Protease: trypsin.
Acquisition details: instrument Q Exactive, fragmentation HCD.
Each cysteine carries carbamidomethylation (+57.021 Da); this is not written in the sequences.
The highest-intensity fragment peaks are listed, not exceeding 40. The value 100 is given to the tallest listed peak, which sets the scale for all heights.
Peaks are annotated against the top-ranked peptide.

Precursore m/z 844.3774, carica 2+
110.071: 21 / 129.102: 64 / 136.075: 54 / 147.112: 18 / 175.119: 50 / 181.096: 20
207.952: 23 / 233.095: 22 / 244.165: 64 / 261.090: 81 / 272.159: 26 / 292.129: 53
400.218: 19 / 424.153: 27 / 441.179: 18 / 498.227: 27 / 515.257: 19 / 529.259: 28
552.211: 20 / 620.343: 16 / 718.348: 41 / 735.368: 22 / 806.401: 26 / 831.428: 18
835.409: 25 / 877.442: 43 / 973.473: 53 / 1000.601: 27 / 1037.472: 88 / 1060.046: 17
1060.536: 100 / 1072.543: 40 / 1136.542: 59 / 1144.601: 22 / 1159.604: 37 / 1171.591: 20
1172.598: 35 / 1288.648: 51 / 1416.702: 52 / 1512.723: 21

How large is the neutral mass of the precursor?
1686.740 Da, from (m/z − 1.00728) × 2.

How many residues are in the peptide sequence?
14 amino acid residues.

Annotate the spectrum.
147.112	y1 +K
620.343	y5
735.368	y6 +D
806.401	y7 +A
877.442	y8 +A
1037.472	y9 +C
1136.542	y10 +V
261.090	b2 +ME
424.153	b3 +Y
552.211	b4 +Q
129.102	y1-H2O
718.348	y6-NH3
973.473	y9-CH4SO
1072.543	y10-CH4SO
233.095	a2
136.075	Imm-Y

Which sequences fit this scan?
{"MEYQVCAADM(ox)NVLK": 0.99}

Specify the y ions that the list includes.
y1, y5, y6, y7, y8, y9 and y10.